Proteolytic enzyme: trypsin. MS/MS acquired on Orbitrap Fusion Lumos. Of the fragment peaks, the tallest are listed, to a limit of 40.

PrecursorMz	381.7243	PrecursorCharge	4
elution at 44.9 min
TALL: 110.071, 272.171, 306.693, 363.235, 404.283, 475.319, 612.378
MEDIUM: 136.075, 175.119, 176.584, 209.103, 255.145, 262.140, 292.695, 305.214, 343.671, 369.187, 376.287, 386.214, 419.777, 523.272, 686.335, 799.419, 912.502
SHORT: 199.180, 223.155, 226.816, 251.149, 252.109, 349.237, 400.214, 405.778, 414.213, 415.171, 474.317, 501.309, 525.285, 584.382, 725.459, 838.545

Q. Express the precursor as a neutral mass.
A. 1522.868 Da, which is the difference m/z − 1.00728 multiplied by 4.

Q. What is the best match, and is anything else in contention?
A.
1) [TMTpro]-VAHILYHNPR (confidence 99%)

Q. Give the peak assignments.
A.
110.071,H immonium
306.693,b3(2+)
475.319,b2
272.171,y2
363.235,b4(2+)
404.283,b1
612.378,b3
386.214,y3
686.335,y5
523.272,y4
799.419,y6
419.777,b5(2+)
175.119,y1
136.075,Y immonium
262.140,y4(2+)
369.187,y3-NH3
376.287,a1
305.214,intact tag
343.671,y5(2+)
912.502,y7
255.145,y2-NH3
209.103,AH internal
223.155,HI-CO internal
252.109,HN internal
400.214,y6(2+)
725.459,b4
251.149,HI internal
525.285,y8(2+)
501.309,b6(2+)
414.213,LYH internal
838.545,b5
415.171,YHN internal
584.382,a3